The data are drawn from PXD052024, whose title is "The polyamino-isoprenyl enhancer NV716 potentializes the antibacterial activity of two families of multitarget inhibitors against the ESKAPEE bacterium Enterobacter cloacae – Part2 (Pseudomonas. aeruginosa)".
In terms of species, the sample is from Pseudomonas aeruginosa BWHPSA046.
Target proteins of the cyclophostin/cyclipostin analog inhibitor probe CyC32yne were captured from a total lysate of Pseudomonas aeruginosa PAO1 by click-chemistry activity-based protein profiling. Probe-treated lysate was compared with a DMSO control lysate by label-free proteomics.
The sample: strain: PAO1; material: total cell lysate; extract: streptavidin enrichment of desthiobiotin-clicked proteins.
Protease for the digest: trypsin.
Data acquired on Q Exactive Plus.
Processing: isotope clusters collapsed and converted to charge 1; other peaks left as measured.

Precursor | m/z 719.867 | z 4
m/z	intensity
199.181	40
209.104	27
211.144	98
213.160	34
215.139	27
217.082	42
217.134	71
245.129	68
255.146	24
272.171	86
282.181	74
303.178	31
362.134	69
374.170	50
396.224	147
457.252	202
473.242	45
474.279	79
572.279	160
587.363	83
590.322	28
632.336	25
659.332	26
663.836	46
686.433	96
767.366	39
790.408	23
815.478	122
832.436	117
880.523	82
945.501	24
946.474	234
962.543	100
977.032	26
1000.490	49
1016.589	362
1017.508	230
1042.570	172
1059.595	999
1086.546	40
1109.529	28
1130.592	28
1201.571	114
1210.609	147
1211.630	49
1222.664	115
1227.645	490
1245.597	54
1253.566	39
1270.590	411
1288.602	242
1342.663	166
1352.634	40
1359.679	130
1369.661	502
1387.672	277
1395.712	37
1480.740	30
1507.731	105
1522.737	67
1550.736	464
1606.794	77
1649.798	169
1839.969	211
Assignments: {"b2": 209.104, "int. PL": 211.144, "int. VL": 213.160, "y2-17": 255.146, "y2": 272.171, "int. PLA": 282.181, "int. PLAN": 396.224, "y4": 457.252, "y5": 572.279, "y7": 832.436, "y8": 946.474, "y9-17": 1000.490, "y9": 1017.508, "b9": 1086.546, "y10": 1130.592, "b10": 1201.571, "b21^2": 1210.609, "y11": 1227.645, "b11-18": 1270.590, "b11": 1288.602, "b24-18^2": 1342.663, "a12": 1359.679, "b12-18": 1369.661, "b12": 1387.672, "a13": 1522.737, "b13": 1550.736, "b14": 1649.798}
Suggested sequence: HAVLHNQK[Carbamyl]DDSVYVPLANLFDGQPR
Est. probability: 85%
Formula: C127H194N38O39
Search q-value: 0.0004
Neutral mass: 2875.439 Da